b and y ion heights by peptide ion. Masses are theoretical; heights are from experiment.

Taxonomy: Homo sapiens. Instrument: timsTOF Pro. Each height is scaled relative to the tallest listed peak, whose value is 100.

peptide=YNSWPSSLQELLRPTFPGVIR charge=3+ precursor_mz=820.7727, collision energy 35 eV
278.114 = 20 = b2 | 365.146 = 86 = b3 | 521.811 = 36 = y9²⁺ |
541.346 = 18 = y5 | 551.225 = 25 = b4 | 578.353 = 33 = y10²⁺ |
648.278 = 35 = b5 | 763.446 = 28 = y13²⁺ | 822.342 = 11 = b7 |
863.504 = 31 = y15²⁺ | 886.515 = 35 = y8 | 907.020 = 38 = y16²⁺ |
935.426 = 28 = b8 | 955.547 = 100 = y17²⁺ | 960.486 = 14 = b16²⁺ |
1048.586 = 20 = y18²⁺ | 1092.102 = 68 = y19²⁺ | 1149.124 = 19 = y20²⁺ |
1418.695 = 6 = b12

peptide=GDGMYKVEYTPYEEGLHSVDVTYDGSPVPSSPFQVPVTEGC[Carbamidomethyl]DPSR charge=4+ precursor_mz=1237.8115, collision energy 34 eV
691.283 = 36 = y6 | 930.433 = 12 = y17²⁺ | 1117.494 = 36 = y10 |
1158.034 = 77 = y22²⁺ | 1216.563 = 36 = y11 | 1239.566 = 100 = y23²⁺

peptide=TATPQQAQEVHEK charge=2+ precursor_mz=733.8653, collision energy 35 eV
274.140 = 38 = b3 | 276.155 = 13 = y2 | 413.214 = 64 = y3 |
499.251 = 27 = b5 | 512.283 = 42 = y4 | 627.310 = 46 = b6 |
641.325 = 23 = y5 | 698.347 = 20 = b7 | 769.384 = 39 = y6 |
826.405 = 11 = b8 | 840.421 = 82 = y7 | 955.448 = 17 = b9 |
968.480 = 48 = y8 | 1054.516 = 13 = b10 | 1096.538 = 33 = y9 |
1191.575 = 13 = b11 | 1193.591 = 100 = y10 | 1294.639 = 22 = y11 |
1320.618 = 15 = b12

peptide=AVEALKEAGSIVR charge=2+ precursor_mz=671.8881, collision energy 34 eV
300.155 = 69 = b3 | 371.193 = 36 = b4 | 484.277 = 53 = b5 |
531.325 = 84 = y5 | 602.362 = 100 = y6 | 731.405 = 60 = y7 |
859.500 = 49 = y8 | 972.584 = 62 = y9 | 1043.621 = 16 = y10

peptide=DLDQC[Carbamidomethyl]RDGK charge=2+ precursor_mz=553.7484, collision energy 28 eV
204.134 = 79 = y2 | 229.118 = 41 = b2 | 475.262 = 46 = y4 |
635.293 = 47 = y5 | 763.352 = 9 = y6 | 788.336 = 45 = b6 |
878.378 = 100 = y7 | 903.362 = 33 = b7 | 960.384 = 35 = b8

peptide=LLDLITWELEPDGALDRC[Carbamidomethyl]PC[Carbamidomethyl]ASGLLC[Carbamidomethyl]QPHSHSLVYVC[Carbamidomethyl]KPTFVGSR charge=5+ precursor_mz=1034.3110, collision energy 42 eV
342.202 = 54 = b3 | 418.241 = 26 = y4 | 455.286 = 100 = b4 |
568.370 = 36 = b5 | 669.418 = 26 = b6 | 763.410 = 12 = y7 |
763.413 = 11 = y13²⁺ | 806.929 = 43 = y14²⁺ | 855.497 = 74 = b7 |
891.505 = 12 = y8 | 984.540 = 30 = b8 | 1036.031 = 65 = y18²⁺ |
1097.624 = 26 = b9 | 1180.075 = 12 = y20²⁺ | 1226.667 = 26 = b10 |
1236.617 = 27 = y21²⁺ | 1480.720 = 55 = y26²⁺

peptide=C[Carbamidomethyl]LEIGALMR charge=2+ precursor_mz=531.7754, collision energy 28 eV
306.159 = 50 = y2 | 403.165 = 72 = b3 | 419.243 = 46 = y3 |
490.281 = 100 = y4 | 547.302 = 83 = y5 | 660.386 = 42 = y6 |
789.429 = 30 = y7 | 902.513 = 10 = y8

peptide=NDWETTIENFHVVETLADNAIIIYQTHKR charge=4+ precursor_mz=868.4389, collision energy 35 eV
416.156 = 37 = b3 | 416.725 = 32 = y6²⁺ | 529.809 = 32 = y8²⁺ |
541.320 = 17 = y4 | 545.199 = 7 = b4 | 586.351 = 25 = y9²⁺ |
646.247 = 100 = b5 | 669.379 = 14 = y5 | 736.404 = 49 = y12²⁺ |
747.294 = 33 = b6 | 828.465 = 26 = y14²⁺ | 832.442 = 46 = y6 |
943.510 = 29 = y16²⁺ | 945.526 = 16 = y7 | 964.955 = 29 = b16²⁺ |
993.044 = 45 = y17²⁺ | 1000.473 = 16 = b17²⁺ | 1058.611 = 31 = y8

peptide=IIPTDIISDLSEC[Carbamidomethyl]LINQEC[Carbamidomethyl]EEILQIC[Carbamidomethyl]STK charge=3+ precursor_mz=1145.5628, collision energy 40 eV
335.193 = 14 = y3 | 425.276 = 63 = b4 | 495.223 = 97 = y4 |
608.307 = 76 = y5 | 736.366 = 73 = y6 | 849.450 = 30 = y7 |
853.503 = 65 = b8 | 968.530 = 16 = b9 | 1081.614 = 14 = b10 |
1091.577 = 73 = y9 | 1177.537 = 100 = y19²⁺ | 1220.619 = 46 = y10 |
1380.650 = 48 = y11 | 1570.803 = 14 = b14 | 1683.887 = 29 = b15

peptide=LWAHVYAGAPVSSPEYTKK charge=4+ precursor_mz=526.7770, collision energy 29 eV
300.171 = 14 = b2 | 376.255 = 92 = y3 | 508.267 = 67 = b4 |
607.335 = 86 = b5 | 668.361 = 69 = y5 | 670.343 = 33 = b13²⁺ |
765.414 = 33 = y6 | 898.457 = 100 = b8 | 939.478 = 95 = y8 |
969.494 = 17 = b9 | 1038.547 = 33 = y9 | 1135.599 = 34 = y10

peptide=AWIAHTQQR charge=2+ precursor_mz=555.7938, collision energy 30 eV
258.124 = 67 = b2 | 303.178 = 46 = y2 | 371.208 = 25 = b3 |
442.245 = 100 = b4 | 532.284 = 39 = y4 | 579.304 = 43 = b5 |
669.343 = 79 = y5 | 680.352 = 91 = b6 | 740.380 = 99 = y6 |
853.464 = 29 = y7